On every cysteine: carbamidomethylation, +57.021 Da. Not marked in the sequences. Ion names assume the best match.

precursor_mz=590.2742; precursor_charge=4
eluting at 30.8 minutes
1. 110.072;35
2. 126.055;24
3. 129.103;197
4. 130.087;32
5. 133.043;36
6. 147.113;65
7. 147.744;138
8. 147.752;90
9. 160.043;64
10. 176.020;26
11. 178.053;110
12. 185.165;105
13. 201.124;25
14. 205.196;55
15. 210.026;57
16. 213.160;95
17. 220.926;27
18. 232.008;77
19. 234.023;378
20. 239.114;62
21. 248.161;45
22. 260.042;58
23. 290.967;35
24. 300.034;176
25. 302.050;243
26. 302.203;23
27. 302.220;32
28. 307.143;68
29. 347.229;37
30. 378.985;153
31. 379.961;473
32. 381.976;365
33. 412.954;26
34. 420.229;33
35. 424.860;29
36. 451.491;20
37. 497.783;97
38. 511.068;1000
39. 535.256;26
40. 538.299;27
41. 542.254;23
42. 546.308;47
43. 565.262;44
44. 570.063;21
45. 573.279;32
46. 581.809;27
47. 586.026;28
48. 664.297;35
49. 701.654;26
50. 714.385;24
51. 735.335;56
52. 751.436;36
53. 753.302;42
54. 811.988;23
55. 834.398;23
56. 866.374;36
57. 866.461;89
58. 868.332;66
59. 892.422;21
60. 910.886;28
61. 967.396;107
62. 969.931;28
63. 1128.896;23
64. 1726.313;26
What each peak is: imm H (110.07); y(1)-H2O (129.10); y(1)-NH3 (130.09); imm C(cam) (133.04); y(1) (147.11); b(2) (239.11); y(2) (307.14); y(3) (420.23); y(4) (535.26); b(5) (538.30); y(5) (664.30); y(6) (735.34); y(7) (866.37); y(15)^2 (910.89); b(17)^2 (969.93)
Putative peptide: THSVIKEETNHSEMAEDLCK (0.90)
Modifications: only the fixed ones; Chemical formula: C96H156N28O37S2; Mass error: +2.1 ppm; Intensity explained: 14%; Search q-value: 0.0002; Source protein: Isoform Ikx of DNA-binding protein Ikaros (IKZF1, Q13422-8); Protein positions: 194-213; Protein's organism: Homo sapiens; Measured neutral mass: 2357.068 Da; Order not fixed by the main ion series: T1-H2, S3-I5, K6-E13

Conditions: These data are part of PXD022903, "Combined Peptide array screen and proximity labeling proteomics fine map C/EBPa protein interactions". The origin of the sample is Homo sapiens. Cleavage enzyme: trypsin. Fragment ions were generated by HCD.